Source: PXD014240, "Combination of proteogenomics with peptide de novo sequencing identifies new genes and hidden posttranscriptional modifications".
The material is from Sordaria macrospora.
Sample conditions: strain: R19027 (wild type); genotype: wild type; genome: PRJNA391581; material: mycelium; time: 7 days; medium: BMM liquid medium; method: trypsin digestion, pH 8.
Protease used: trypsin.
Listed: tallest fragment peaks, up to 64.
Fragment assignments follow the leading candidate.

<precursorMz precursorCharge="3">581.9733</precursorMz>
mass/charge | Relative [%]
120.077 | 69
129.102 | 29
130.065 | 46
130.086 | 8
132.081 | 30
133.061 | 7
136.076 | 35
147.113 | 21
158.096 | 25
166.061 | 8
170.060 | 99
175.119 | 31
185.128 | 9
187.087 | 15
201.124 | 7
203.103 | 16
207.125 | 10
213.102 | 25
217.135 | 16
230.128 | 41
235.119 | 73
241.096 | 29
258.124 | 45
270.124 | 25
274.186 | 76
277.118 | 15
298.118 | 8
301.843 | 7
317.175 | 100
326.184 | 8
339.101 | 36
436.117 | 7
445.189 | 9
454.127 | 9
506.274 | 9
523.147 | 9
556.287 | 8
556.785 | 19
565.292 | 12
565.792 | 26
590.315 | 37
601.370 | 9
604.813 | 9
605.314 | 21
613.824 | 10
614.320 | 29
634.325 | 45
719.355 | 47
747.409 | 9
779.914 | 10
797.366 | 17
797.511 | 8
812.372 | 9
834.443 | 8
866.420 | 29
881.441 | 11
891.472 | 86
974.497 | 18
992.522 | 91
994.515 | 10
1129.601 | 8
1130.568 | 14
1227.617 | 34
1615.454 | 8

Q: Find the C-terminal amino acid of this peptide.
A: The residue is arginine (R).

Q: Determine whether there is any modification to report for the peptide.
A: No, none.

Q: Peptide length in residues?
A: The peptide has 16 residues.

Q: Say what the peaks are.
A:
mz,ion
175.119,y1
274.186,y2
506.274,y4
634.325,y6
747.409,y7
834.443,y8
891.472,y9
992.522,y10
565.292,y11++
613.824,y12++
258.124,b2
974.497,y10-H2O
556.287,y11-H2O++
556.785,y11-NH3++
604.813,y12-H2O++
605.314,y12-NH3++
230.128,a2

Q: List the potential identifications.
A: WAIFPHTGSLGAMTVR
P(correct): 99%
Other candidates: none

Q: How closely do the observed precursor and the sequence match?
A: The calculated m/z equals 581.9715; accordingly, the error equals +3.1 ppm.

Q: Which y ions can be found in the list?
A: y1, y2, y4, y6, y7, y8, y9, y10, y11 and y12.